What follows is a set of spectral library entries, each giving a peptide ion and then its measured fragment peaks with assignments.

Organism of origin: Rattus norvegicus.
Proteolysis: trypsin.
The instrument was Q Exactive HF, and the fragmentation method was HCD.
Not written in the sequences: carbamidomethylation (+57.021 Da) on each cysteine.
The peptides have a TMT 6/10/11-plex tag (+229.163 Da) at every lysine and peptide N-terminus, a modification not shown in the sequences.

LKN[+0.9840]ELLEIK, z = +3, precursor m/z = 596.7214
[
> ion 101.0717: 140
> ion 102.0551: 136 immonium E
> ion 110.0718: 305
> ion 120.0813: 404
> ion 136.0760: 170
> ion 156.0772: 81
> ion 166.0864: 101
> ion 169.1340: 118
> ion 175.1195: 266
> ion 197.1282: 115
> ion 230.1705: 914 intact tag
> ion 248.1810: 276
> ion 253.1169: 129
> ion 255.1475: 89
> ion 304.3018: 75
> ion 315.2601: 89 a1
> ion 343.2544: 201 b1
> ion 376.2759: 999 y1
> ion 408.2734: 560 b3²⁺
> ion 433.2972: 221
> ion 472.7960: 335 b4²⁺
> ion 473.3336: 263
> ion 489.3612: 392 y2
> ion 491.3039: 124
> ion 505.3149: 103
> ion 515.3370: 75
> ion 529.3391: 224 b5²⁺
> ion 534.3471: 121
> ion 557.3506: 82
> ion 578.3605: 94
> ion 585.8790: 146 b6²⁺
> ion 586.3825: 166 b6²⁺ iso1
> ion 590.7172: 72 parent-H2O³⁺
> ion 591.3244: 144
> ion 600.3907: 72 y3-H2O
> ion 618.4100: 236 y3
> ion 619.3979: 75
> ion 638.3969: 93
> ion 650.4023: 308 b7²⁺
> ion 658.3680: 82
> ion 687.4103: 119
> ion 688.3836: 70
> ion 688.8654: 117
> ion 706.9443: 81 b8²⁺
> ion 714.4219: 70
> ion 722.3525: 88
> ion 722.8798: 95
> ion 723.3535: 125
> ion 727.3889: 90
> ion 731.4888: 186 y4
> ion 745.3934: 202
> ion 779.9913: 102
> ion 794.8813: 87
> ion 807.5010: 88
> ion 814.4555: 110
> ion 815.5355: 241 b3
> ion 816.0293: 504
> ion 816.5314: 599
> ion 818.0139: 137
> ion 869.4254: 84
> ion 941.5086: 87
> ion 945.4685: 88
> ion 973.6155: 171 y6
> ion 974.5956: 87
]
Chance of being right: 0.99